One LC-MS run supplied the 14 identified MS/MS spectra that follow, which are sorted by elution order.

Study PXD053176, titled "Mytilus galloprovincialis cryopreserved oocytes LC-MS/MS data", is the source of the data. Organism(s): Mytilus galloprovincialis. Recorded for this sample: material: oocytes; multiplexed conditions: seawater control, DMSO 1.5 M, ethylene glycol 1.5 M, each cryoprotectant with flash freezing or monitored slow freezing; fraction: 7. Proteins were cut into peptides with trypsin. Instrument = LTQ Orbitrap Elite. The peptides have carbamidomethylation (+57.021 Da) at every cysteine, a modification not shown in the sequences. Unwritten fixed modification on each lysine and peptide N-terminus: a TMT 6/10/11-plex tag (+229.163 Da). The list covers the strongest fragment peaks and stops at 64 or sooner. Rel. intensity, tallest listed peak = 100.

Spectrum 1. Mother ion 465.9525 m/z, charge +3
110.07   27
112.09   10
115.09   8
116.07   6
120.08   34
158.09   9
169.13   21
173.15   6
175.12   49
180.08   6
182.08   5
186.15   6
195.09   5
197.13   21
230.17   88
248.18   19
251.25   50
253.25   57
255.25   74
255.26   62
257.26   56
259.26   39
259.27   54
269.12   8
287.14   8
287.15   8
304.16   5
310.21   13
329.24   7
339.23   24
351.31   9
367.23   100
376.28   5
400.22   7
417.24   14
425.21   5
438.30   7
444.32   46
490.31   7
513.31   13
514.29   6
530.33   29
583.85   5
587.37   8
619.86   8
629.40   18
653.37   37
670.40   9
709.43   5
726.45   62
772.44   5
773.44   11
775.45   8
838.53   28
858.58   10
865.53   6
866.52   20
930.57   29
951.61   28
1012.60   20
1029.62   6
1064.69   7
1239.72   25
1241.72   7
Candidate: HFRPVILER, 0.99
Peaks accounted for:
b1: 367.23
intact tag: 230.17
y6: 726.45
y1: 175.12
b3-NH3: 653.37
immonium F: 120.08
y4: 530.33
a5: 838.53
immonium H: 110.07
a1: 339.23
y8-NH3: 1012.60
b5: 866.52
y5: 629.40
y3: 417.24
internal PVI: 310.21
immonium R-NH3: 112.09
b3: 670.40
y1-NH3: 158.09
y2-NH3: 287.14
y3-NH3: 400.22
b2: 514.29
y8: 1029.62
y7-NH3: 865.53
y2: 304.16
y6-NH3: 709.43

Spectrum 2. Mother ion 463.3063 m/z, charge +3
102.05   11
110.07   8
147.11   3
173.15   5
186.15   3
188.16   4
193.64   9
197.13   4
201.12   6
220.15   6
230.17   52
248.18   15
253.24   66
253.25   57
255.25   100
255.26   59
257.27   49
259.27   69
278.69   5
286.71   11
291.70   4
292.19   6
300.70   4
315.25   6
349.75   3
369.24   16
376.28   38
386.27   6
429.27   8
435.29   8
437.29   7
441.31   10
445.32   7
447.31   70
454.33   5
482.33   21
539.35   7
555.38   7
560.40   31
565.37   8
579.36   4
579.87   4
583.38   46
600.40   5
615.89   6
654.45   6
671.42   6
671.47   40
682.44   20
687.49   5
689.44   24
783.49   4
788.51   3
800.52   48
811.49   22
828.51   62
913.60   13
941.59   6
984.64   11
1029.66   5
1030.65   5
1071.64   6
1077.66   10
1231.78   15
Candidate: RLTVELAK, 0.99
Peaks accounted for:
y2: 447.31
b5: 828.51
intact tag: 230.17
a5: 800.52
b3-NH3: 583.38
y1: 376.28
y3: 560.40
y4: 689.44
b5-NH3: 811.49
b2-NH3: 482.33
b4-NH3: 682.44
a6: 913.60
immonium E: 102.05
b1++: 193.64
b1: 386.27
b6: 941.59
y4-H2O: 671.42
b3-NH3++: 292.19
b3: 600.40
b3++: 300.70
b3-H2O++: 291.70
y5: 788.51

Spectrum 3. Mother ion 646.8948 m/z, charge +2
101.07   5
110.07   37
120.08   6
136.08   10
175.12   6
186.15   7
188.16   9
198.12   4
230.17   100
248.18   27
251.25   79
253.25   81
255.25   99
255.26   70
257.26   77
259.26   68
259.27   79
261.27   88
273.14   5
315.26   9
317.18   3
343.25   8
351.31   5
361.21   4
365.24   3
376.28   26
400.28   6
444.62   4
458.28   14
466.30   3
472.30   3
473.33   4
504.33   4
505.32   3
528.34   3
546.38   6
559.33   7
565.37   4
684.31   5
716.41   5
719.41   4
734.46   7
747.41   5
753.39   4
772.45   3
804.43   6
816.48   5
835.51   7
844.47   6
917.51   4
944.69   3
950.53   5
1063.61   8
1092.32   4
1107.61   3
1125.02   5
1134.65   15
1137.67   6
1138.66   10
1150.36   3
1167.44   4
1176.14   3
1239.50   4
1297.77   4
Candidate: IDTSTGLK, 0.90
Peaks accounted for:
intact tag: 230.17
y1: 376.28
b2: 458.28
a1: 315.26
b1: 343.25
y6: 835.51
b3: 559.33
y5: 734.46
y3: 546.38
b6: 804.43
b5: 747.41
y7: 950.53
b7: 917.51
a5: 719.41

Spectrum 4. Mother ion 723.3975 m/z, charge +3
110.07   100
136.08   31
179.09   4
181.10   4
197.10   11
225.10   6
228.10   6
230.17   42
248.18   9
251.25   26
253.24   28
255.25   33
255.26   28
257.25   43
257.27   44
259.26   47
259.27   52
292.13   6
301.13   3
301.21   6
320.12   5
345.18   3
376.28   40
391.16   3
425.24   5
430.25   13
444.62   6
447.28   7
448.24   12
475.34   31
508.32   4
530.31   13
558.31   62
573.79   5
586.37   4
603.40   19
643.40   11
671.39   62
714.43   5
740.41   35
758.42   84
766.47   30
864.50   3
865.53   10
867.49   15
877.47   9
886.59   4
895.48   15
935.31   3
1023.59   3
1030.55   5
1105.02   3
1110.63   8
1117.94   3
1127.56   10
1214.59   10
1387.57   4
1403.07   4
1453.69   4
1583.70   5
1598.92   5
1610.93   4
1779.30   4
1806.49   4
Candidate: AEQISHYSSAVYQVK, 0.99
Peaks accounted for:
immonium H: 110.07
b5: 758.42
b4: 671.39
b3: 558.31
intact tag: 230.17
y1: 376.28
b5-H2O: 740.41
y2: 475.34
immonium Y: 136.08
y4: 766.47
y3: 603.40
a6: 867.49
b6: 895.48
a3: 530.31
b2: 430.25
b6++: 448.24
internal SH-CO: 197.10
a4: 643.40
y5: 865.53
b9-H2O: 1214.59
b8-H2O: 1127.56
b6-H2O: 877.47
y8: 1110.63
b1: 301.21
internal SH: 225.10
internal YQ: 292.13
y3-NH3: 586.37
internal SSAV: 345.18
internal HY: 301.13
y7: 1023.59

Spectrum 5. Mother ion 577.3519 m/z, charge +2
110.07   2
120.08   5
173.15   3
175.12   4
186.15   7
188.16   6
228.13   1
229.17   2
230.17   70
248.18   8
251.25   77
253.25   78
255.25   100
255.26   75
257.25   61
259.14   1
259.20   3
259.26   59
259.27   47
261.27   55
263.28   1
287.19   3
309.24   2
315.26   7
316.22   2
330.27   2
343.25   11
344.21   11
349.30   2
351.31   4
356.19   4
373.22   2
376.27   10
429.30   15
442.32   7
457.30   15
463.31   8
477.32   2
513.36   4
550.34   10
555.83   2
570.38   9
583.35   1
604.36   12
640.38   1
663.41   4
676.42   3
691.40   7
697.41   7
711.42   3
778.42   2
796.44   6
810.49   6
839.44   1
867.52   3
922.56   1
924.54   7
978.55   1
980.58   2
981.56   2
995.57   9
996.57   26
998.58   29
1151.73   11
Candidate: GGLFSSK, 0.85
Peaks accounted for:
intact tag: 230.17
b3: 457.30
a3: 429.30
b4: 604.36
b2: 344.21
y1: 376.27
y3: 550.34
y2: 463.31
y4: 697.41
b5: 691.40
y5: 810.49
immonium F: 120.08
a5: 663.41
b1: 287.19
y6: 867.52
a1: 259.20
a2: 316.22
b6: 778.42

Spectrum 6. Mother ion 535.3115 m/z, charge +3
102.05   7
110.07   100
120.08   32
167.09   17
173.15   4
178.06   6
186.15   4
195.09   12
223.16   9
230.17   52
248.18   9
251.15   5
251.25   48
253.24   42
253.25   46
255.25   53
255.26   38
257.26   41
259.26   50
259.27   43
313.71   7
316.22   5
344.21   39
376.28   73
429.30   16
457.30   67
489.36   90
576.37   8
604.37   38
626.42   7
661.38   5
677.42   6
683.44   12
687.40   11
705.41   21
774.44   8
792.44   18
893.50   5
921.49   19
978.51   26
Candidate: NLFTSEGHLK, 0.99
Peaks accounted for:
immonium H: 110.07
y2: 489.36
y1: 376.28
b2: 457.30
intact tag: 230.17
b1: 344.21
b3: 604.37
immonium F: 120.08
b7: 978.51
b4: 705.41
b6: 921.49
b5: 792.44
internal GH-CO: 167.09
a2: 429.30
internal GH: 195.09
y4: 683.44
b4-H2O: 687.40
internal HL-CO: 223.16
b5-H2O: 774.44
a3: 576.37
immonium E: 102.05
y3: 626.42
y3++: 313.71
a4: 677.42
a6: 893.50
internal HL: 251.15
a1: 316.22

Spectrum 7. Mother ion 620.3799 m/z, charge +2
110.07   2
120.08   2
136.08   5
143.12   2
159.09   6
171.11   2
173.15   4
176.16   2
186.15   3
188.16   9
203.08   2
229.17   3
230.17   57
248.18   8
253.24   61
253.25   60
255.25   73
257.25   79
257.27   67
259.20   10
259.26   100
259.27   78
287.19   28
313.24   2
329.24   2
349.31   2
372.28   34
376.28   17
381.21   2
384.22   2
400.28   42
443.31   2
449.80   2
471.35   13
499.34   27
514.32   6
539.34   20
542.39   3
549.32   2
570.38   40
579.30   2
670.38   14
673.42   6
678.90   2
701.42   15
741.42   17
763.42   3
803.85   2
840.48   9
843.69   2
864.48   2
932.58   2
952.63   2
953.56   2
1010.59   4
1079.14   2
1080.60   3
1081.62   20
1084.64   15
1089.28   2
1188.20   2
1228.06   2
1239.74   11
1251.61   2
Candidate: GLVAMYK, 0.99
Peaks accounted for:
intact tag: 230.17
b2: 400.28
b4: 570.38
a2: 372.28
b1: 287.19
b3: 499.34
y2: 539.34
y4: 741.42
y1: 376.28
b5: 701.42
y3: 670.38
a3: 471.35
p: 1239.74
a1: 259.20
y5: 840.48
a5: 673.42
immonium Y: 136.08
a4: 542.39
b6: 864.48
y6: 953.56

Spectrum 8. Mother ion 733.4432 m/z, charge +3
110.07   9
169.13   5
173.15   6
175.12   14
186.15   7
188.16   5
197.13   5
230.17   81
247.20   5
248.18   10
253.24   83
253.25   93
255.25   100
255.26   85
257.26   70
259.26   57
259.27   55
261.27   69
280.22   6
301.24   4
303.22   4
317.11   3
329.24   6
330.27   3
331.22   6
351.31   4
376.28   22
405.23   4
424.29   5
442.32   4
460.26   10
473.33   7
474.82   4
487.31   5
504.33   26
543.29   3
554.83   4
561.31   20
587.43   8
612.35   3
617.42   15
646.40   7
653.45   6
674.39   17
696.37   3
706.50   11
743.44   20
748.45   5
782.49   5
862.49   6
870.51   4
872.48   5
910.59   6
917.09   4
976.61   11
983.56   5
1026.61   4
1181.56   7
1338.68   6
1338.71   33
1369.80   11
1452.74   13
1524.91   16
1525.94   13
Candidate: TETIPVVKEPSVVSVR, 0.90
Peaks accounted for:
intact tag: 230.17
y7: 743.44
b3: 561.31
b4: 674.39
y1: 175.12
b2: 460.26
a4: 646.40
b1: 331.22
y8: 872.48
a1: 303.22
b6: 870.51
b3-H2O: 543.29

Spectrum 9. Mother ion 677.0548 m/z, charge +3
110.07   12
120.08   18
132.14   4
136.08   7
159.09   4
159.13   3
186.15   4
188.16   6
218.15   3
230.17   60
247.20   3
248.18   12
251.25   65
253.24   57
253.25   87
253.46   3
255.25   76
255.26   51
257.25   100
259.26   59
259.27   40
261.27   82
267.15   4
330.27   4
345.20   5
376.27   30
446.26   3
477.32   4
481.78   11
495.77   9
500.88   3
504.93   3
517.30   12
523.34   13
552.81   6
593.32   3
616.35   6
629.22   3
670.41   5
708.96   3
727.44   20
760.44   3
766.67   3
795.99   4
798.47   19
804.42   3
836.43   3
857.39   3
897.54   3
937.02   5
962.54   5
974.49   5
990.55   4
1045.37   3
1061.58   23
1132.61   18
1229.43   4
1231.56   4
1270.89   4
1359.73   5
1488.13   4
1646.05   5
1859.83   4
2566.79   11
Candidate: DKCGAAAVAGFFK, 0.99
Peaks accounted for:
intact tag: 230.17
y1: 376.27
b6: 1061.58
y4: 727.44
y5: 798.47
immonium F: 120.08
b7: 1132.61
y2: 523.34
b5++: 495.77
b8++: 616.35
a5: 962.54
b1: 345.20
b10: 1359.73
y3: 670.41
b5: 990.55
y6: 897.54

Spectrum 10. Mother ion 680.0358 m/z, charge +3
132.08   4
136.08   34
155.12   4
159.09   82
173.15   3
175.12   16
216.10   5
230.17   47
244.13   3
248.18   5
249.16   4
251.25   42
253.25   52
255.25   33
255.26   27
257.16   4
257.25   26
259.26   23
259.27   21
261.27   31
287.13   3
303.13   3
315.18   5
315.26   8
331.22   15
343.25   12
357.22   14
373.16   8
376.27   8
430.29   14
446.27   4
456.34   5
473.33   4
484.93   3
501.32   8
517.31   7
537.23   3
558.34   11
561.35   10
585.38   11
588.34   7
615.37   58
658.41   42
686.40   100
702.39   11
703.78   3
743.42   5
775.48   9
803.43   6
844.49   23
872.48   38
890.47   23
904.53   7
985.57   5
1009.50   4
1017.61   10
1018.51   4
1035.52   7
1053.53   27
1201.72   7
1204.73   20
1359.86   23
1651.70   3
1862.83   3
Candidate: TVAGGAWIYSTNAAATVR, 0.99
Peaks accounted for:
b6: 686.40
immonium W: 159.09
b5: 615.37
intact tag: 230.17
a6: 658.41
b7: 872.48
immonium Y: 136.08
y10: 1053.53
a7: 844.49
y9: 890.47
y1: 175.12
b1: 331.22
b2: 430.29
y3-H2O: 357.22
b4: 558.34
y7: 702.39
b3: 501.32
y6: 588.34
y10-H2O: 1035.52
y5: 517.31
y8: 803.43
internal TN: 216.10
b8: 985.57
a3: 473.33
y2-NH3: 257.16
y4: 446.27
internal STN: 303.13
internal AAT: 244.13
internal TNA: 287.13

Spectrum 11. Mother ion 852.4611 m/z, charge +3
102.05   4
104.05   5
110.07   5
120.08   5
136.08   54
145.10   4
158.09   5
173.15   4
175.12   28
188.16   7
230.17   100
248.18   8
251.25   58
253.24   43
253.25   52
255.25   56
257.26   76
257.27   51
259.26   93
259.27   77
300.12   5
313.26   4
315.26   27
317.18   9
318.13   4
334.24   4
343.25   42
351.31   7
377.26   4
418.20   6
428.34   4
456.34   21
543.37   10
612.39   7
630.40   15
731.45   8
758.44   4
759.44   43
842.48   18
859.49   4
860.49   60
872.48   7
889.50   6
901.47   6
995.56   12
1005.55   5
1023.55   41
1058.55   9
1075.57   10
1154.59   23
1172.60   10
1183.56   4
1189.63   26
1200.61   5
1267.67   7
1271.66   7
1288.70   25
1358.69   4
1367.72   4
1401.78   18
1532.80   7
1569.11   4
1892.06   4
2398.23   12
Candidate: LLSSETYMLVNWNKQDR, 0.99
Peaks accounted for:
intact tag: 230.17
b6: 860.49
immonium Y: 136.08
b5: 759.44
b1: 343.25
b7: 1023.55
y1: 175.12
a1: 315.26
y7: 1189.63
y8: 1288.70
b8: 1154.59
b2: 456.34
b6-H2O: 842.48
y9: 1401.78
b4: 630.40
a7: 995.56
b3: 543.37
y7-NH3: 1172.60
y6: 1075.57
y6-NH3: 1058.55
a5: 731.45
y5-NH3: 872.48
b9: 1267.67
b4-H2O: 612.39
y5: 889.50
y3: 418.20
b7-H2O: 1005.55
immonium M: 104.05
internal SET-H2O: 300.12
y1-NH3: 158.09
internal SET: 318.13
immonium E: 102.05
y4-NH3: 758.44
a2: 428.34

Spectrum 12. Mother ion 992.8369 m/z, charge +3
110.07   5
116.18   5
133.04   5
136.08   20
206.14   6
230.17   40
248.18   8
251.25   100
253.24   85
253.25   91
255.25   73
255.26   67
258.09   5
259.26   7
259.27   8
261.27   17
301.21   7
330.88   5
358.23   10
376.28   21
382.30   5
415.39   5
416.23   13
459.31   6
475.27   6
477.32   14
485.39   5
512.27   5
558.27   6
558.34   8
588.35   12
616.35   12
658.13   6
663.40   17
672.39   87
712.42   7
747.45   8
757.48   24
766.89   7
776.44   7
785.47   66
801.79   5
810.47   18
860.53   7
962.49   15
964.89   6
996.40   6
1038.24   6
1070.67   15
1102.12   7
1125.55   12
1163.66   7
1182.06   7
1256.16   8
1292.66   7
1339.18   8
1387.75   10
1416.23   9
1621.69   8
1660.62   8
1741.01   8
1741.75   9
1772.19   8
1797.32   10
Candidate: QSINIPCSYM(ox)SNPAATSVFWTK, 0.90
Peaks accounted for:
b4: 672.39
b5: 785.47
intact tag: 230.17
a5: 757.48
y1: 376.28
immonium Y: 136.08
y4: 810.47
y3: 663.40
y2: 477.32
b1: 358.23
b3: 558.34
b9: 1292.66
y2-H2O: 459.31
immonium C(cam): 133.04

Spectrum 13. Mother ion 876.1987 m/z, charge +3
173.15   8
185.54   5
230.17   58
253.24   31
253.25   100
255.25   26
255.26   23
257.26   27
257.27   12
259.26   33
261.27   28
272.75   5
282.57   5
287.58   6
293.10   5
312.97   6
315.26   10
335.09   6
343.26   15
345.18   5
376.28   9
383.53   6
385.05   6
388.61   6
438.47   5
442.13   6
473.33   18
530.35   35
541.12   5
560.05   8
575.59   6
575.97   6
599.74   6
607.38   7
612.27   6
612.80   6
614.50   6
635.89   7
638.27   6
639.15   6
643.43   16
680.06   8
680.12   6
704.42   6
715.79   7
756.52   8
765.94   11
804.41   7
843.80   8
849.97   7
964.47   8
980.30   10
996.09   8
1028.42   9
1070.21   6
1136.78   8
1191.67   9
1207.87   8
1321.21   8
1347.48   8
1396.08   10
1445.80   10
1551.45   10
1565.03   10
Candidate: IIKNEVDMQILDLLGPK, 0.90
Peaks accounted for:
intact tag: 230.17
y3: 530.35
y2: 473.33
y4: 643.43
b1: 343.26
a1: 315.26
y1: 376.28
y5: 756.52
b7++: 635.89

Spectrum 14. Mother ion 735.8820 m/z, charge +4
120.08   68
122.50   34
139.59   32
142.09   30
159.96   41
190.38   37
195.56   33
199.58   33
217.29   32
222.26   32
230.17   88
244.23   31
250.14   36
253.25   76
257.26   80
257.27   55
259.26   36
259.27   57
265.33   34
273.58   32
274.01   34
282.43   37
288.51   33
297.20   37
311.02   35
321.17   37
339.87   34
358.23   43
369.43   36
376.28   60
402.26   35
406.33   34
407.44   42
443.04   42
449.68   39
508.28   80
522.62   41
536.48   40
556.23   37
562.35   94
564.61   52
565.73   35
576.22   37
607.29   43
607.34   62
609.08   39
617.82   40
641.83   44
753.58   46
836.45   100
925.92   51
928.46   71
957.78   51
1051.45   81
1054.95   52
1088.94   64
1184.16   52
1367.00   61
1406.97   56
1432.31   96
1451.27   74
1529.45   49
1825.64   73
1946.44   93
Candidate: FMVQTMFAPDGPIESQEQLWK, 0.90
Peaks accounted for:
b5: 836.45
y2: 562.35
intact tag: 230.17
b2: 508.28
immonium F: 120.08
b3: 607.34
y1: 376.28
y4++: 402.26